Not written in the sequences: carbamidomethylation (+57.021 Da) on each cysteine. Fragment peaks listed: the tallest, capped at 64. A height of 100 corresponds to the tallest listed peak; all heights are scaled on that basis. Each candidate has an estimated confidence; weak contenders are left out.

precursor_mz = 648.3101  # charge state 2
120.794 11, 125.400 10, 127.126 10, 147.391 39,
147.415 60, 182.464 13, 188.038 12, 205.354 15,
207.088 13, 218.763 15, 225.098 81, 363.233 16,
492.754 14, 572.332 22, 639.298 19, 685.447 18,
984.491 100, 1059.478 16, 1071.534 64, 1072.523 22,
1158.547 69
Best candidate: HSSPAEDHFLR (fairly high, 90%)
Calculated monoisotopic mass: 1294.6054 Da
Bond coverage: 4 of 10
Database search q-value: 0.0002
From protein: Phospholipase D3-like isoform X1 (LOC113505848, A0A7E5WVC6)
Location: 469-479
Observed mass: 1294.606 Da
Stretches of unproven order: P4-D7, H8-R11
Annotation:
120.794 11 ?, 125.400 10 ?, 127.126 10 ?, 147.391 39 ?,
147.415 60 ?, 182.464 13 ?, 188.038 12 ?, 205.354 15 ?,
207.088 13 b2-H2O, 218.763 15 ?, 225.098 81 b2, 363.233 16 ?,
492.754 14 y8^2, 572.332 22 y4, 639.298 19 parent-H2O^2, 685.447 18 ?,
984.491 100 y8, 1059.478 16 ?, 1071.534 64 y9, 1072.523 22 ?,
1158.547 69 y10

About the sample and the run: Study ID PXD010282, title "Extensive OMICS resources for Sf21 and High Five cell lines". Organisms in this study: Spodoptera frugiperda and Trichoplusia ni. The sample: strain: High Five; material: cells; extract: tryptic peptides, high pH reversed-phase prefractionated; method: MaxQuant Andromeda peak list, HCD FTMS. The proteins had been digested by trypsin. Fragment m/z values are singly charged equivalents where a charge could be assigned, and as recorded otherwise.